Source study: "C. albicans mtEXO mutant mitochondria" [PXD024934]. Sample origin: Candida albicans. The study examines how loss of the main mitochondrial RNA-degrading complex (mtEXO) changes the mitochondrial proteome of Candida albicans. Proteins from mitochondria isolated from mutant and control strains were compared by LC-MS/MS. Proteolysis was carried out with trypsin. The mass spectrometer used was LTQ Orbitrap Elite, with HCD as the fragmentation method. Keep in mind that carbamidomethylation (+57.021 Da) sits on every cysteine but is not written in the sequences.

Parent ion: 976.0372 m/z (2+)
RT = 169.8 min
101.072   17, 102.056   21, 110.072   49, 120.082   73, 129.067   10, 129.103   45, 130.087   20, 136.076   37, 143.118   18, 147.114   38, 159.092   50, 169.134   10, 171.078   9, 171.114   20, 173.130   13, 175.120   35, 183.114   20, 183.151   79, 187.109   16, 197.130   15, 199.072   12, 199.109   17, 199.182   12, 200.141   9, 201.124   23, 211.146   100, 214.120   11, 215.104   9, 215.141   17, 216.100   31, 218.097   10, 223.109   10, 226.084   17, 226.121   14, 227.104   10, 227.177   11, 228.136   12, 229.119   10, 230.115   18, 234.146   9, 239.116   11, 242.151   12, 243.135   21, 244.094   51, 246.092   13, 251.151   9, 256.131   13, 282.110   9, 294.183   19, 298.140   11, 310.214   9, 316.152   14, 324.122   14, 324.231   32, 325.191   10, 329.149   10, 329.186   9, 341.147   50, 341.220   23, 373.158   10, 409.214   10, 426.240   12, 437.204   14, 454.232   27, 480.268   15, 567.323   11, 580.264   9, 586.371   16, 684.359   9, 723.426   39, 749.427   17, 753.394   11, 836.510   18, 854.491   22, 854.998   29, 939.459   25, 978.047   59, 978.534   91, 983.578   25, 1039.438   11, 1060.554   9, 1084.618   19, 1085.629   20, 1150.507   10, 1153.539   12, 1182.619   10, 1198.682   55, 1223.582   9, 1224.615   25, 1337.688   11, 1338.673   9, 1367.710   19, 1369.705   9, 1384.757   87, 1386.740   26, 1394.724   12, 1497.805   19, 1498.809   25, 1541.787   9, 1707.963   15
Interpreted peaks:
- y1, 175.12
- y5, 586.37
- y6, 723.43
- y7, 836.51
- y8, 983.58
- y9, 1084.62
- y10, 1198.68
- y11, 1384.76
- y12++, 749.43
- y14, 1707.96
- y14++, 854.49
- b2, 244.09
- b3, 341.15
- b4, 454.23
- b5, 567.32
- b6, 753.39
- y11-NH3, 1367.71
- y11-NH3++, 684.36
- b2-H2O, 226.08
- b3-NH3, 324.12
- b4-NH3, 437.20
- a2, 216.10
- internal-PII, 324.23
- internal-NLL, 341.22
- immonium E, 102.06
- immonium H, 110.07
- immonium F, 120.08
- immonium W, 159.09
- y14++ isotope, 855.00
- y9 isotope, 1085.63
ID: NEPIIWNTFIHNLLAR
Confidence: 0.99
Theoretical neutral mass: 1950.0476 Da | Mass error: +6.3 ppm | Matched intensity: 41% | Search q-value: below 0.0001 | Precursor neutral mass: 1950.060 Da